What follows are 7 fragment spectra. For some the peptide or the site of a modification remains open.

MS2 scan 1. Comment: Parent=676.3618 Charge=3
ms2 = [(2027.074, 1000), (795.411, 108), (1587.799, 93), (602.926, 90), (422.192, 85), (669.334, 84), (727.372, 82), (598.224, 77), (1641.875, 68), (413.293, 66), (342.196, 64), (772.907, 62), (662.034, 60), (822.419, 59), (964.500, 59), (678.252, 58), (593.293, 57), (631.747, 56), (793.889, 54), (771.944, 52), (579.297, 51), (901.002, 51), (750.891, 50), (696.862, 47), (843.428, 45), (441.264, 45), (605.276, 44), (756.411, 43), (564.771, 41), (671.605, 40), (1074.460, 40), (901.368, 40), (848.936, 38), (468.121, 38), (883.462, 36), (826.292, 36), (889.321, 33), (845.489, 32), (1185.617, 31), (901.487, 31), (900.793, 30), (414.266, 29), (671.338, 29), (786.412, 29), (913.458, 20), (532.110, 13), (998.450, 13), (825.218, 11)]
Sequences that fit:
1. VELVPPTPAEIPTAIQSVK and a calcium ion in place of two protons (+37.947 Da), position not fixed by the fragments (20%)
2. VLLDAPC(cam)SGTGVISKDPAVK (15%)
3. other (65%)
Different peptides fit this precursor.
Peak identities, assuming the first: {"342.196": "b3", "441.264": "b4", "696.862": "y13^2", "793.889": "y15^2", "843.428": "y16^2", "964.500": "y18^2"}

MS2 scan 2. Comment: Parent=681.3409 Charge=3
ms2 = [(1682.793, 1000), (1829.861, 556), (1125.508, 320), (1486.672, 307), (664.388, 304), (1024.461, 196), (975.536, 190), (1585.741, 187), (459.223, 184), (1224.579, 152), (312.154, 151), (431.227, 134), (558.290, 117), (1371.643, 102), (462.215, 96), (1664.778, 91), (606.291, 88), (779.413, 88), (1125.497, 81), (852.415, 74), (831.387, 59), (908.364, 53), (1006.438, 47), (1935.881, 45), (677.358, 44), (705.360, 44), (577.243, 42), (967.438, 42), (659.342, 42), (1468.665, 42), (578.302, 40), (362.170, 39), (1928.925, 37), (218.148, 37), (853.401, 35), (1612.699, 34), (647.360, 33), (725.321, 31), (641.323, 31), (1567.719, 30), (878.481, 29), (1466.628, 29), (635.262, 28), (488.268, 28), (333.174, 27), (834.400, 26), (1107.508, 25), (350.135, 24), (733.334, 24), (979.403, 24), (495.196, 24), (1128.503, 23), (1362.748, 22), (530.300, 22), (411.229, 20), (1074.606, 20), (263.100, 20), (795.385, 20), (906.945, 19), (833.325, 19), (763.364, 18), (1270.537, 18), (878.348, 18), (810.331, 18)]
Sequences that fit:
1. IVFPVDFVTGDKFDEN(deam)AK (98%)
Peak identities: {"218.148": "y2", "312.154": "int. PVD", "333.174": "y3", "362.170": "int. VDF", "459.223": "int. FPVD", "462.215": "y4", "558.290": "int. PVDFV", "577.243": "y5", "659.342": "int. PVDFVT", "834.400": "y7-H2O", "852.415": "y7", "967.438": "y8", "1006.438": "y9-H2O", "1024.461": "y9", "1107.508": "y10-H2O", "1125.508": "y10", "1224.579": "y11", "1371.643": "y12", "1468.665": "y13-H2O", "1486.672": "y13", "1567.719": "y14-H2O", "1585.741": "y14", "1664.778": "y15-H2O", "1682.793": "y15", "1829.861": "y16", "1928.925": "y17"}

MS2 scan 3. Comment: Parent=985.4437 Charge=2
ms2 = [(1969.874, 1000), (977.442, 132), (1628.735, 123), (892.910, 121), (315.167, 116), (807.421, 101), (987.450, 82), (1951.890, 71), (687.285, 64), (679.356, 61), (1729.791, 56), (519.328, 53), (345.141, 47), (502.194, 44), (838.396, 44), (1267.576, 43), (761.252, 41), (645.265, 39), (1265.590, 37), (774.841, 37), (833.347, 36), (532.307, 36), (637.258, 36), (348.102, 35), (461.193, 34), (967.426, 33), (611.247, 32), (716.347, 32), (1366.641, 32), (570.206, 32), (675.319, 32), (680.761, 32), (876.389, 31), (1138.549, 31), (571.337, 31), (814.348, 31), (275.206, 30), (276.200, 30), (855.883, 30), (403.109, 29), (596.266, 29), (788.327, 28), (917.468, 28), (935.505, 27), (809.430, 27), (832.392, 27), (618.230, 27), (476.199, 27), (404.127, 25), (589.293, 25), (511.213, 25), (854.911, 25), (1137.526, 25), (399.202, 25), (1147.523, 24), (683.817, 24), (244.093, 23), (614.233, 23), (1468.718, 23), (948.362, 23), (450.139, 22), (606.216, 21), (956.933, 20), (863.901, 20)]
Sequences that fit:
1. GEGVC(cam)TTQN(deam)SQQC(cam)MLKK (95%)
Peak identities: {"244.093": "b3", "275.206": "y2", "519.328": "y4", "675.319": "y11-NH3^2", "679.356": "y5", "683.817": "y11^2", "687.285": "b7-H2O", "807.421": "y6", "814.348": "y13^2", "833.347": "b8", "854.911": "y14-H2O^2", "863.901": "y14^2", "948.362": "b9", "956.933": "y16^2", "1137.526": "y9", "1265.590": "y10", "1366.641": "y11", "1969.874": "parent"}

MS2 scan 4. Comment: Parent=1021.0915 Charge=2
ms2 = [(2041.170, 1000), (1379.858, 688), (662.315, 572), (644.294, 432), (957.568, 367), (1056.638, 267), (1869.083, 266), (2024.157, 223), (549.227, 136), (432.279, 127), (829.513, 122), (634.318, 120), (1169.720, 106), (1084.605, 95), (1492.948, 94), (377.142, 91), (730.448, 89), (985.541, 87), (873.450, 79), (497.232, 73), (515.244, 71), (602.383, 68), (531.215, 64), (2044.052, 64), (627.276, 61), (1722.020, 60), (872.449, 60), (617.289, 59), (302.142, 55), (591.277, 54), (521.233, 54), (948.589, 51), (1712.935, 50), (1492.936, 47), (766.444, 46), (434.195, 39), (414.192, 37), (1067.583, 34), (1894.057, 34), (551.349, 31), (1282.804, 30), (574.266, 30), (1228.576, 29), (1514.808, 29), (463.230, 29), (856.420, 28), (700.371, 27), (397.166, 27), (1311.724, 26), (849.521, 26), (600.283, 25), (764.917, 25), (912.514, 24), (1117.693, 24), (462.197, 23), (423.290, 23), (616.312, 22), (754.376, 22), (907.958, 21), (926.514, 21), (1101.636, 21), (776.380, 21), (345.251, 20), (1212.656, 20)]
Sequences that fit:
1. ATFNN(deam)LPLLVQVQAVSVVK (75%)
2. ATFN(deam)NLPLLVQVQAVSVVK (20%)
The site of the modification is ambiguous.
Peak identities, assuming the first: {"345.251": "y3", "377.142": "int. FNN(deam)", "432.279": "y4", "434.195": "b4", "521.233": "a5", "531.215": "b5-H2O", "549.227": "b5", "602.383": "y6", "634.318": "a6", "644.294": "b6-H2O", "662.315": "b6", "730.448": "y7", "829.513": "y8", "872.449": "b8", "957.568": "y9", "985.541": "b9", "1056.638": "y10", "1067.583": "b10-NH3", "1084.605": "b10", "1169.720": "y11", "1212.656": "b11", "1282.804": "y12", "1311.724": "b12", "1379.858": "y13", "1492.948": "y14", "1722.020": "y16", "1869.083": "y17", "2041.170": "parent"}

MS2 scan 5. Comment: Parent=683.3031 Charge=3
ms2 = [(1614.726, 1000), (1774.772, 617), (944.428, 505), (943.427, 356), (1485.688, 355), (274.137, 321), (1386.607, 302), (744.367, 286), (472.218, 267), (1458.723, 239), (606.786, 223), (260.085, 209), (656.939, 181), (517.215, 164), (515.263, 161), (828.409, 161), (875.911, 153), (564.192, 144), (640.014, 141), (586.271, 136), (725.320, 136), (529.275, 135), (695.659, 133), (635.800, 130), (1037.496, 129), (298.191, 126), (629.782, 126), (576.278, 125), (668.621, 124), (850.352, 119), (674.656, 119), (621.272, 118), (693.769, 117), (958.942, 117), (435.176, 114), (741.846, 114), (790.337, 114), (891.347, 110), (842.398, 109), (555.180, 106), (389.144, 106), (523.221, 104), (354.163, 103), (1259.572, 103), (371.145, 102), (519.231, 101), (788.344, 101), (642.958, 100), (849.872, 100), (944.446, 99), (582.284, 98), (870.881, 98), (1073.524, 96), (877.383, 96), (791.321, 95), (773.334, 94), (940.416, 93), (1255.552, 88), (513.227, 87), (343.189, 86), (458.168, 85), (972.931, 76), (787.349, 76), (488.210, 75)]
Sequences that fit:
1. HPHDIIDDIN(deam)SGAVEC(cam)PAS (80%)
2. other (20%)
Peak identities: {"260.085": "int. N(deam)SG", "274.137": "y3", "354.163": "b3-H2O", "458.168": "int. EC(cam)PA", "472.218": "b8^2", "582.284": "b5-H2O", "586.271": "b10^2", "621.272": "b11-NH3^2", "629.782": "b11^2", "790.337": "y8", "828.409": "b7", "877.383": "y9", "943.427": "b8", "1386.607": "b13", "1485.688": "b14", "1614.726": "b15", "1774.772": "b16"}

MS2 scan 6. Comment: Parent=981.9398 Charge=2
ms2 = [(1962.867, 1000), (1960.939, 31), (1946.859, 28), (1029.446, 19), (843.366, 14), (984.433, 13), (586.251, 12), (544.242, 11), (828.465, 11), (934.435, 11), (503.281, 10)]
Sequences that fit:
1. M(ox)VSD(-h2o)INNAWGC(cam)LEQAEK (20%)
2. M(ox)VS(-h2o)DINNAWGC(cam)LEQAEK (15%)
3. other (65%)
The site of the modification is ambiguous.
Peak identities, assuming the first: {"544.242": "b5", "843.366": "b8", "934.435": "y8", "1029.446": "b9", "1962.867": "parent"}

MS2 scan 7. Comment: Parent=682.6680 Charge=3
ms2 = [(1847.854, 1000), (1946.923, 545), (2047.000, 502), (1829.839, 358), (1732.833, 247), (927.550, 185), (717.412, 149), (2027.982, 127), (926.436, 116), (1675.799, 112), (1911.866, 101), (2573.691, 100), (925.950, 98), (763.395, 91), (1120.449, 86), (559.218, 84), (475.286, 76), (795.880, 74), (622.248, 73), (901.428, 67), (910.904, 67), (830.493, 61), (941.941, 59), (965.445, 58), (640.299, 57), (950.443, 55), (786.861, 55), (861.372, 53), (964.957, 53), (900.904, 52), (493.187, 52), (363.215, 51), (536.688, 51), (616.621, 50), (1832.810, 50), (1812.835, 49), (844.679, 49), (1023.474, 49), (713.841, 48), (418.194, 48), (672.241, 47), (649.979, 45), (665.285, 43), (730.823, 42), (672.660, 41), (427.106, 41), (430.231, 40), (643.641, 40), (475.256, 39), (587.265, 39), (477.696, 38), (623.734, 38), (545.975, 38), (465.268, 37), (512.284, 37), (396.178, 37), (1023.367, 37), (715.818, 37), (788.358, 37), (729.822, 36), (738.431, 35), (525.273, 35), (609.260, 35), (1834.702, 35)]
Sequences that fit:
1. VVDGSFFSEEPLELLSQK plus a sodium ion in place of a proton (+21.982 Da), site not determined (40%)
2. other (60%)
Peak identities: {"475.286": "y4", "616.621": "y16^3", "717.412": "y6", "830.493": "y7", "927.550": "y8", "964.957": "y17-H2O^2", "965.445": "y17-NH3^2", "1675.799": "y14", "1732.833": "y15", "1829.839": "y16-H2O", "1847.854": "y16", "1946.923": "y17"}

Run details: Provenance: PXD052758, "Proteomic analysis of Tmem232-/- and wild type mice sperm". This sample is of Mus musculus origin. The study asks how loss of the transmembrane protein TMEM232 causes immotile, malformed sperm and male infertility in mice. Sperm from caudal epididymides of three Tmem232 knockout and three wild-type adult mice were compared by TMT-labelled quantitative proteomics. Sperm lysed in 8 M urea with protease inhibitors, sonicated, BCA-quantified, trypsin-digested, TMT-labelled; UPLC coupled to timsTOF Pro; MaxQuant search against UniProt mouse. The digest was prepared with trypsin. Run on timsTOF Pro. Where isotope peaks gave a fragment's charge, it was converted to its singly charged m/z.